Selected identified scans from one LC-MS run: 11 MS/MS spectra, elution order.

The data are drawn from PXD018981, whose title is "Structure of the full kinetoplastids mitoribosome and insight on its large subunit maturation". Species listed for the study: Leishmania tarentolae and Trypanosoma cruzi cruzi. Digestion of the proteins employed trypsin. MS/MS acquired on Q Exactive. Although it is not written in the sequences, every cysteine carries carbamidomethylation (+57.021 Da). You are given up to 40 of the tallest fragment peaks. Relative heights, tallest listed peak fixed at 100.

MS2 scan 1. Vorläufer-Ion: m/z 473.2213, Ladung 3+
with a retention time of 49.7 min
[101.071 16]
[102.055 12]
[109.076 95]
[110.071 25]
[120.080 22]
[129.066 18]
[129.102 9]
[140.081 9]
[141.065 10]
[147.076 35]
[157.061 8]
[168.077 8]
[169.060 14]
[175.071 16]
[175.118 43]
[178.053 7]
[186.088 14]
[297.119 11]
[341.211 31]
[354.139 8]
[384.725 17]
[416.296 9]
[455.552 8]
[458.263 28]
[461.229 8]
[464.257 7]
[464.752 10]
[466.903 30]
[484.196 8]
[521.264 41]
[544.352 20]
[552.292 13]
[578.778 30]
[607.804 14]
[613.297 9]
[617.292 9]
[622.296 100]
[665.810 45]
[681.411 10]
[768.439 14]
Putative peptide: SSSDAIREEMHR
P(correct): 90%
Other possibilities: n/a
Order not fixed by the main ion series: A5-H11
Fragment matches:
102.055,E immonium
110.071,H immonium
147.076,a2
157.061,b2-H2O
175.071,b2
175.118,y1
521.264,y8²⁺
578.778,y9²⁺
622.296,y10²⁺
665.810,y11²⁺

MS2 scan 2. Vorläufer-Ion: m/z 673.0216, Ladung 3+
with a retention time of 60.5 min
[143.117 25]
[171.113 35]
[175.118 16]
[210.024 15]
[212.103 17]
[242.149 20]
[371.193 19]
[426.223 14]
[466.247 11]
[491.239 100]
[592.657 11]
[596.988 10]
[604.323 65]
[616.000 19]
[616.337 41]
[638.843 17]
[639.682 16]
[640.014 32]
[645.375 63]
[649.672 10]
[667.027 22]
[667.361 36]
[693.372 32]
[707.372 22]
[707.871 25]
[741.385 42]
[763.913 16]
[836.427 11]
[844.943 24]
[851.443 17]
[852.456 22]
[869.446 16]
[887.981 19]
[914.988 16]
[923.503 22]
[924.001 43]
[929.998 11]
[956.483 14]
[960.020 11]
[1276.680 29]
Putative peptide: ASAVHRQTPLSQHIGAMGR
P(correct): 99%
Other possibilities: n/a
Order not fixed by the main ion series: A1-S2, A3-V4, R6-T8, P9-L10, G15-G18
Fragment matches:
143.117,internal AV-CO
171.113,internal AV
175.118,y1
212.103,b3-H2O
242.149,internal IGA
371.193,y7²⁺
426.223,b8²⁺
466.247,b5
491.239,y5
604.323,y6
638.843,b12²⁺
667.027,parent-H2O³⁺
667.361,parent-H2O³⁺ iso1
707.372,b13²⁺
707.871,b13²⁺ iso1
741.385,y7
763.913,b14²⁺
836.427,y15-NH3²⁺
844.943,y15²⁺
851.443,b8
869.446,y8
929.998,y17²⁺
956.483,y9
1276.680,b12

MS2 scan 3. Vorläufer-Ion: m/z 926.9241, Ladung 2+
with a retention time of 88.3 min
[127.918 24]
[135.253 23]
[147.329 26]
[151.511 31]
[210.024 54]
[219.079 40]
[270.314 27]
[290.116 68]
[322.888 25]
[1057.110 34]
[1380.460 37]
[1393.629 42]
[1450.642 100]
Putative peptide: AM(ox)ALGPSLTTEDEMQSR
P(correct): 90%
Other possibilities: n/a
Order not fixed by the main ion series: A1-M2, P6-R17
Fragment matches:
219.079,b2
290.116,b3
1393.629,y12
1450.642,y13

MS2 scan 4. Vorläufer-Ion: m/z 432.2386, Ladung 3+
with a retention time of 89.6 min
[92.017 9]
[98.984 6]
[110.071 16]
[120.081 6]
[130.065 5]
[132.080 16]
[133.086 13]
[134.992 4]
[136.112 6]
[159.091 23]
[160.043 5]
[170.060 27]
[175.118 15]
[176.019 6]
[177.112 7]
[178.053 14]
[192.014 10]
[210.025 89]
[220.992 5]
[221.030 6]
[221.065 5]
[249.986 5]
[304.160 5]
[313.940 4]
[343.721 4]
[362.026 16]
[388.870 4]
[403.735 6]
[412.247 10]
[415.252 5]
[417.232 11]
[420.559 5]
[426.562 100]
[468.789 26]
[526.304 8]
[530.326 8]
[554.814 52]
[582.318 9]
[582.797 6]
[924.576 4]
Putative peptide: WGDIHRLIER
P(correct): 99%
Other possibilities: n/a
Order not fixed by the main ion series: none
Fragment matches:
110.071,H immonium
159.091,W immonium
175.118,y1
304.160,y2
343.721,y5²⁺
403.735,y6-NH3²⁺
412.247,y6²⁺
426.562,parent-NH3³⁺
468.789,y7²⁺
526.304,y8²⁺
530.326,y4
554.814,y9²⁺

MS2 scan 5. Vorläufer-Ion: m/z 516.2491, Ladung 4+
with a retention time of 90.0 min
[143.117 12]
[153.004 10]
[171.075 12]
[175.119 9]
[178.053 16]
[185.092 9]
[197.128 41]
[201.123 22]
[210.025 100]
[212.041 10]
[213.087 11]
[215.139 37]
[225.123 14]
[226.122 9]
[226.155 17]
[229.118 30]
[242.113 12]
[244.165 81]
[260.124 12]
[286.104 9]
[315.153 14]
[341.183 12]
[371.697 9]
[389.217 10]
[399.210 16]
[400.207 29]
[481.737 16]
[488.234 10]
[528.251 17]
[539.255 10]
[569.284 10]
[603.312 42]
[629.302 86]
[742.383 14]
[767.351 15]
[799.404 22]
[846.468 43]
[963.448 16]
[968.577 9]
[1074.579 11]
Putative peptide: ELDPDKSLSDYGITEHSR
P(correct): 90%
Other possibilities: n/a
Order not fixed by the main ion series: E1-S9, H16-S17
Fragment matches:
175.119,y1
215.139,a2
225.123,b2-H2O
315.153,y5²⁺
341.183,internal PDK
371.697,y6²⁺
399.210,y3
400.207,y7²⁺
481.737,y8²⁺
528.251,y4
539.255,y9²⁺
629.302,y5
742.383,y6
767.351,b7-H2O
799.404,y7

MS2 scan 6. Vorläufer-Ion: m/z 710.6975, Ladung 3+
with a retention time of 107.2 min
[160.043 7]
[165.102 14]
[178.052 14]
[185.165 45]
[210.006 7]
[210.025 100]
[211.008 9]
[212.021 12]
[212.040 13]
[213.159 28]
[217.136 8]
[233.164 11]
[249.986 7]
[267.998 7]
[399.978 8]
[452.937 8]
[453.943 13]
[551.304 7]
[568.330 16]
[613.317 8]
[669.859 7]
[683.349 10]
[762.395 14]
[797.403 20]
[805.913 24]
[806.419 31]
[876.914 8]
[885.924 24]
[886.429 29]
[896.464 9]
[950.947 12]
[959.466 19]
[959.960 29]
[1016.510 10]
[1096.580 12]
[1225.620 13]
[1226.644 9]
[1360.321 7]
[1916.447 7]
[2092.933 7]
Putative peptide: VLFCSGQIESIVNDHRQK
P(correct): 99%
Other possibilities: n/a
Order not fixed by the main ion series: V1-L2, G6-Q7, S10-I11, H15-K18
Fragment matches:
185.165,a2
213.159,b2
551.304,y4-NH3
568.330,y4
613.317,y10²⁺
669.859,y11²⁺
683.349,y5
762.395,y13²⁺
797.403,y6
805.913,y14²⁺
806.419,y14²⁺ iso1
876.914,y15-H2O²⁺
885.924,y15²⁺
886.429,y15²⁺ iso1
896.464,y7
950.947,y16-NH3²⁺
959.466,y16²⁺
959.960,y16²⁺ iso1
1096.580,y9
1225.620,y10

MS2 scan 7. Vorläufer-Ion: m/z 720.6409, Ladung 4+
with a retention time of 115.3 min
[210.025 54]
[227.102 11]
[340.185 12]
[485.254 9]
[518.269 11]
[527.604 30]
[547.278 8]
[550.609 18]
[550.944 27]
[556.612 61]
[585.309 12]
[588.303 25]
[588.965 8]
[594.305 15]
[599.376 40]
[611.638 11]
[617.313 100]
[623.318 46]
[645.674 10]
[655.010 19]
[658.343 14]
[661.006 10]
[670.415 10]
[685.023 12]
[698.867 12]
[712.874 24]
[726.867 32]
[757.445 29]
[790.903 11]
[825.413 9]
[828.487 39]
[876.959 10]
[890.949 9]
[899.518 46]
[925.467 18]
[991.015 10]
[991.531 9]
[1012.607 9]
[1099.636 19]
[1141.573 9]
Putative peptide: GRYPSEVLREQHQSLSLAASAPELIK
P(correct): 90%
Other possibilities: n/a
Order not fixed by the main ion series: G1-E10, P22-K26
Fragment matches:
227.102,internal PE
340.185,internal PEL
527.604,b13³⁺
556.612,b14³⁺
585.309,b10-H2O²⁺
594.305,b10²⁺
599.376,y5
623.318,b16³⁺
658.343,b11²⁺
661.006,b17³⁺
670.415,y6
726.867,b12²⁺
757.445,y7
790.903,b13²⁺
825.413,b14-H2O²⁺
828.487,y8
890.949,b15²⁺
899.518,y9
925.467,b16-H2O²⁺
991.015,b17²⁺
1012.607,y10
1099.636,y11

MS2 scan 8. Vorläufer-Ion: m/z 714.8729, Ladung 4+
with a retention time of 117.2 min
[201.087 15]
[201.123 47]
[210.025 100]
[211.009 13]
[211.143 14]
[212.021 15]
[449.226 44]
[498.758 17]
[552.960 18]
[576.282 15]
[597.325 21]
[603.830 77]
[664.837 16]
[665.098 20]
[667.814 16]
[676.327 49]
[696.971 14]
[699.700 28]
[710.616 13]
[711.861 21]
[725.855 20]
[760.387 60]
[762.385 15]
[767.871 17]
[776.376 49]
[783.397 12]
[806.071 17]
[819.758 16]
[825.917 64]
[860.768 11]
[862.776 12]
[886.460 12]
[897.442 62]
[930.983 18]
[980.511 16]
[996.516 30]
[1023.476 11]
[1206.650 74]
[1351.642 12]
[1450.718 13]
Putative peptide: SIAEKGRYGNFQAEVPLVHYSSYLK
P(correct): 90%
Other possibilities: n/a
Order not fixed by the main ion series: S1-I2, A3-A13, P16-L17, S21-K25
Fragment matches:
201.087,internal AE
201.123,b2
211.143,internal PL
449.226,y7²⁺
498.758,y8²⁺
597.325,y5
603.830,y10²⁺
664.837,y23⁴⁺
699.700,b19³⁺
710.616,parent-NH3⁴⁺
711.861,b13²⁺
760.387,y6
767.871,b14-NH3²⁺
776.376,b14²⁺
825.917,b15²⁺
897.442,y7
930.983,b17²⁺
980.511,b18²⁺
996.516,y8
1206.650,y10

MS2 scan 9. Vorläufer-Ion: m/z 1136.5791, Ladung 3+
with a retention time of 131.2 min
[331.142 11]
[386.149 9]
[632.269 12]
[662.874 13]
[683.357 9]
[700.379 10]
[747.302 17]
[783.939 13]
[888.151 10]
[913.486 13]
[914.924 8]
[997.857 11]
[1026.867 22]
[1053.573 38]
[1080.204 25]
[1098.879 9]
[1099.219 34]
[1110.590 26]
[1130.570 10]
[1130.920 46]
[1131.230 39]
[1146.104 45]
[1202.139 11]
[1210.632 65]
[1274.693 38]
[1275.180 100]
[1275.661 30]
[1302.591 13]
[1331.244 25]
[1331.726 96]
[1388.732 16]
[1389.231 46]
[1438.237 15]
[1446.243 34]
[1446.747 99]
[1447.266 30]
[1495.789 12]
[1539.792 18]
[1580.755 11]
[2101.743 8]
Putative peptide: LGCSVDDLKEANPAIEELEAGAVLNVPGGASRR
P(correct): 90%
Other possibilities: n/a
Order not fixed by the main ion series: G2-C3, P13-E17, L18-E19, A20-L24, N25-V26, P27-R33
Fragment matches:
331.142,b3
632.269,b6
662.874,y14²⁺
683.357,y7-NH3
700.379,y7
747.302,b7
783.939,y16²⁺
913.486,y9
1053.573,y21²⁺
1098.879,y32³⁺
1099.219,y32³⁺ iso1
1110.590,y22²⁺
1130.570,parent-H2O³⁺
1130.920,parent-NH3³⁺
1146.104,y23²⁺
1202.139,y24-NH3²⁺
1210.632,y24²⁺
1274.693,y25²⁺
1302.591,b12
1331.244,y26²⁺
1388.732,y27²⁺
1389.231,y27²⁺ iso1
1446.243,y28²⁺
1446.747,y28²⁺ iso1
1495.789,y29²⁺

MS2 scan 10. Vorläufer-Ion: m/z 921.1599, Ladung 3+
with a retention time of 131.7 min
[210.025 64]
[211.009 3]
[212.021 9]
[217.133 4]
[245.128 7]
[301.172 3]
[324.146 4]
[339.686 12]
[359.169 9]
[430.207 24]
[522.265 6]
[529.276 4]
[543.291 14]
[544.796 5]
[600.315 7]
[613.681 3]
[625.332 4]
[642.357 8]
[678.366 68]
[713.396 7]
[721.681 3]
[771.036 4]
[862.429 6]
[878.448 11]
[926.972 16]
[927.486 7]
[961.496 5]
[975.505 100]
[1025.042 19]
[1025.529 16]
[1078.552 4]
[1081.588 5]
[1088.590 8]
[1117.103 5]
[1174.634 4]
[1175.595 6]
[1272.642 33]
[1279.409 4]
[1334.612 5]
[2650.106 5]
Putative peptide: AVPFNAIVPPPPSIGTDVPVDPRSYR
P(correct): 90%
Other possibilities: n/a
Order not fixed by the main ion series: A1-N5, P11-D17, V18-D21, P22-R26
Fragment matches:
217.133,internal PF-CO
245.128,internal PF
339.686,y5²⁺
359.169,internal PFN
430.207,internal PFNA
529.276,b5
543.291,internal PFNAI
544.796,y9²⁺
600.315,b6
642.357,internal PFNAIV
678.366,y5
713.396,b7
878.448,y16²⁺
926.972,y17²⁺
975.505,y18²⁺
1025.042,y19²⁺
1081.588,y20²⁺
1088.590,y9
1117.103,y21²⁺

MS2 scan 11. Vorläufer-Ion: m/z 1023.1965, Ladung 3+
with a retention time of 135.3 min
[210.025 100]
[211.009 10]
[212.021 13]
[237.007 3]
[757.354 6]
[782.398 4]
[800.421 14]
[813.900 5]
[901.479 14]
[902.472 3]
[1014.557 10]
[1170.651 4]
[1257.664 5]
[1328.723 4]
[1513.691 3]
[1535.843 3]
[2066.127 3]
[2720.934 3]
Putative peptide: ISAMGDLFNKYSGELIASGVITPQQQTAK
P(correct): 90%
Other possibilities: n/a
Order not fixed by the main ion series: I1-E14, G19-V20, P23-K29
Fragment matches:
757.354,b14²⁺
800.421,y7
813.900,b15²⁺
901.479,y8
1014.557,y9
1170.651,y11
1257.664,y12
1328.723,y13
1513.691,b14